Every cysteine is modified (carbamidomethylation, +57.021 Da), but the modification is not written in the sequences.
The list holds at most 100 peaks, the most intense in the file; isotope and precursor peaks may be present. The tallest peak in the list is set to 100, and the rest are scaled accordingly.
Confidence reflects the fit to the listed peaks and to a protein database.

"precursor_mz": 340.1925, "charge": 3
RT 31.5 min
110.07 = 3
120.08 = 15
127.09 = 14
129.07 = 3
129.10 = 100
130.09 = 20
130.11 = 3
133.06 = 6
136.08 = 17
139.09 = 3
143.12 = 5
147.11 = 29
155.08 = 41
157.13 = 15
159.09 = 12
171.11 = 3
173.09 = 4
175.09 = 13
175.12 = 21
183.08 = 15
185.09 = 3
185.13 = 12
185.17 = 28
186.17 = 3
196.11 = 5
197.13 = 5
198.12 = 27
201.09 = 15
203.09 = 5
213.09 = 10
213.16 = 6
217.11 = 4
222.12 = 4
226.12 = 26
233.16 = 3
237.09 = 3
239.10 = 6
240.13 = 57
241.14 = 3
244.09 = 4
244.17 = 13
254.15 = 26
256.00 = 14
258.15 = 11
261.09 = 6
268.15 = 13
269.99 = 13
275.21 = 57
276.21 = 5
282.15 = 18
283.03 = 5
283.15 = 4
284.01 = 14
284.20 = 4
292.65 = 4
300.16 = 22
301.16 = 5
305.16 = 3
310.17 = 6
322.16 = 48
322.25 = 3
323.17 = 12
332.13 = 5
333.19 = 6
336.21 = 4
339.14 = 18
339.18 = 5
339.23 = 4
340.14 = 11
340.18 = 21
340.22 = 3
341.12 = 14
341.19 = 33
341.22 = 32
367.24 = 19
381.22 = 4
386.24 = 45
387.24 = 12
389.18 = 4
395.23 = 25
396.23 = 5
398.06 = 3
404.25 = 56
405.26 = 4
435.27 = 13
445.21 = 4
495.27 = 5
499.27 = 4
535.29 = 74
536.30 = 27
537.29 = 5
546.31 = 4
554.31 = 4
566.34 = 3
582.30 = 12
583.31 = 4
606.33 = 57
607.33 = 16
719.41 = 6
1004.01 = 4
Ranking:
1. EAVLAMEKK (prob. 0.99)
Modifications: none
Calculated monoisotopic mass: 1017.5529 Da
Error: +2.7 ppm
Share of listed intensity explained: 45%
From protein: GTP-binding protein Rit1 (RIT1, Q92963)
Organism: Homo sapiens
Order taken from the database: E1-A2
What each peak is: y(1) at 147.11, y(2) at 275.21, y(3) at 404.25, y(4) at 535.29, y(4) 2+ at 268.15, y(5) at 606.33, y(6) at 719.41, b(2) at 201.09, b(3) at 300.16, y(1)-H2O at 129.10, y(1)-NH3 at 130.09, y(3)-H2O at 386.24, b(2)-H2O at 183.08, b(3)-H2O at 282.15, b(4)-H2O at 395.23, a(2) at 173.09, int. AVL at 284.20, int. AME at 332.13, int. MEK at 389.18, int. LAME at 445.21, y(1)-H2O iso1 at 130.11, y(2) iso1 at 276.21, b(3)-H2O iso1 at 283.15, b(3) iso1 at 301.16, y(3)-H2O iso1 at 387.24, b(4)-H2O iso1 at 396.23, y(3) iso1 at 405.26, y(4) iso1 at 536.30, y(5) iso1 at 607.33

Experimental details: Sampled organism(s): Homo sapiens. Protein cleavage by trypsin. Acquired with HCD fragmentation.